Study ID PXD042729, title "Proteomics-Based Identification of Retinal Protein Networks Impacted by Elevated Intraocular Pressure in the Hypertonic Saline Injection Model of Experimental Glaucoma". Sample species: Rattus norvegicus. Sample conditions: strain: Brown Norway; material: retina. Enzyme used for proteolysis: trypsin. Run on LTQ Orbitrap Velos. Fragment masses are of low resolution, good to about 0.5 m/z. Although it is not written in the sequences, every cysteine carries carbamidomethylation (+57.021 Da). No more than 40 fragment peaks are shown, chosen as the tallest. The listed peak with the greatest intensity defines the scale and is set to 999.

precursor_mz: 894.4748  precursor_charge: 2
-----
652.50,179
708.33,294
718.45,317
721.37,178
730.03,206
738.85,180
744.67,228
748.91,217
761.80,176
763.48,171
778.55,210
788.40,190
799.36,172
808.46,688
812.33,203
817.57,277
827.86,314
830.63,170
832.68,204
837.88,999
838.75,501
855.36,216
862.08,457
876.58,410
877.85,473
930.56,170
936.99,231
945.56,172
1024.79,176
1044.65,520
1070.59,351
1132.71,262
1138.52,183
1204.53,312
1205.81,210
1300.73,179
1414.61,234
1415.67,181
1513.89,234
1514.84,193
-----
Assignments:
| m/z | ion |
|---|---|
| 718.45 | y6 |
| 817.57 | y7 |
| 837.88 | y14++ |
| 945.56 | y8 |
| 1044.65 | y9 |
| 1070.59 | b9 |
| 1204.53 | y10 |
| 1414.61 | b12 |
| 1415.67 | b12 13C |
| 1513.89 | b13 |
| 1514.84 | b13 13C |
Peptide call: LPLMECVQVTKDVQK
Confidence: firm
Calculated monoisotopic mass: 1786.9321 Da
Precursor mass error: +1.6 ppm
Explained intensity: 34%
From protein: ATP-dependent 6-phosphofructokinase, liver type (Pfkl, P30835)
Protein positions: 346-360
Protein's organism: Rattus norvegicus
Precursor neutral mass: 1786.935 Da
Order not shown by the fragments: P2-E5, T10-D12, Q14-K15